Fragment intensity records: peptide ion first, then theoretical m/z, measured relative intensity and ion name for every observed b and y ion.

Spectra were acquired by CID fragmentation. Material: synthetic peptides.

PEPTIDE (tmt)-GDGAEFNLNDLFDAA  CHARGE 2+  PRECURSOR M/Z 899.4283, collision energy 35
402.22(56) (b2)
423.19(139) (y4)
459.24(28) (b3)
530.28(194) (b4)
536.27(56) (y5)
651.30(111) (y6)
659.32(527) (b5)
765.34(305) (y7)
806.39(861) (b6)
878.43(305) (y8)
920.43(417) (b7)
992.47(305) (y9)
1033.52(1000) (b8)
1139.54(167) (y10)
1147.56(417) (b9)
1262.59(472) (b10)
1268.58(83) (y11)
1375.67(611) (b11)
1522.74(167) (b12)
1637.76(56) (b13)

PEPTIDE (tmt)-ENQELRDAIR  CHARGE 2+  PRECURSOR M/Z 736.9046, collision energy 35
288.20(17) (y2)
359.24(828) (y3)
473.26(86) (b2)
474.27(241) (y4)
500.78(52) (y8++)
730.36(241) (b4)
743.45(103) (y6)
843.44(86) (b5)
872.49(17) (y7)
999.54(155) (b6)
1000.55(86) (y8)
1114.60(1000) (y9)
1185.61(52) (b8)
1298.69(310) (b9)

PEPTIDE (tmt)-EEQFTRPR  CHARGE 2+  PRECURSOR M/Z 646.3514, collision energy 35
272.17(60) (y2)
338.70(30) (y5++)
359.21(90) (b1)
428.27(10) (y3)
467.25(70) (y7++)
488.26(130) (b2)
510.77(150) (b6++)
529.32(40) (y4)
559.30(80) (b7++)
616.31(1000) (b3)
676.39(20) (y5)
763.38(30) (b4)
804.45(90) (y6)
864.43(30) (b5)
933.49(60) (y7)
1020.53(70) (b6)
1117.58(60) (b7)

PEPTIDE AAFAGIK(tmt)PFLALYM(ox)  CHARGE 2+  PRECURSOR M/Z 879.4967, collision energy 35
329.12(200) (y2)
361.19(10) (b4)
418.21(30) (b5)
442.20(70) (y3)
513.24(100) (y4)
531.29(70) (b6)
614.35(20) (y8++)
623.38(40) (b10++)
626.32(70) (y5)
658.90(130) (b11++)
670.90(40) (y9++)
699.41(120) (y10++)
715.44(420) (b12++)
734.93(80) (y11++)
773.39(20) (y6)
796.97(1000) (b13++)
808.46(100) (y12++)
843.98(100) (y13++)
870.44(550) (y7)
888.55(650) (b7)
985.60(20) (b8)
1132.67(90) (b9)
1227.70(150) (y8)
1245.76(180) (b10)
1316.79(210) (b11)
1397.81(30) (y10)
1429.88(320) (b12)
1592.94(20) (b13)

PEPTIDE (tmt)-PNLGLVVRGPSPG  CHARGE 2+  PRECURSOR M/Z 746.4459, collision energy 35
260.12(20) (y3)
327.22(10) (b1)
357.18(20) (y4)
414.20(80) (y5)
441.27(370) (b2)
526.32(460) (y11++)
539.85(600) (b8++)
554.35(410) (b3)
568.36(170) (b9++)
570.30(190) (y6)
583.34(20) (y12++)
611.37(370) (b4)
616.89(120) (b10++)
660.40(620) (b11++)
669.37(370) (y7)
708.93(160) (b12++)
724.46(590) (b5)
768.44(280) (y8)
823.52(700) (b6)
881.52(180) (y9)
922.59(530) (b7)
938.54(1000) (y10)
1051.63(220) (y11)
1078.69(140) (b8)
1135.71(30) (b9)
1165.67(140) (y12)
1232.77(20) (b10)
1319.80(110) (b11)

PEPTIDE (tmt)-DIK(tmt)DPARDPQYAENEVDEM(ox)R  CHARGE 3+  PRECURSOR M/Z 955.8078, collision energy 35
451.20(81) (y3)
465.79(54) (b4++)
685.40(351) (b8++)
797.95(27) (b10++)
815.54(27) (b3)
879.48(27) (b11++)
908.38(54) (y7)
915.00(54) (b12++)
919.90(108) (y15++)
930.57(1000) (b4)
968.43(459) (y16++)
979.52(54) (b13++)
1101.07(54) (b15++)
1150.60(27) (b16++)
1208.11(324) (b17++)
1272.63(135) (b18++)
1346.15(27) (b19++)
1496.63(162) (y12)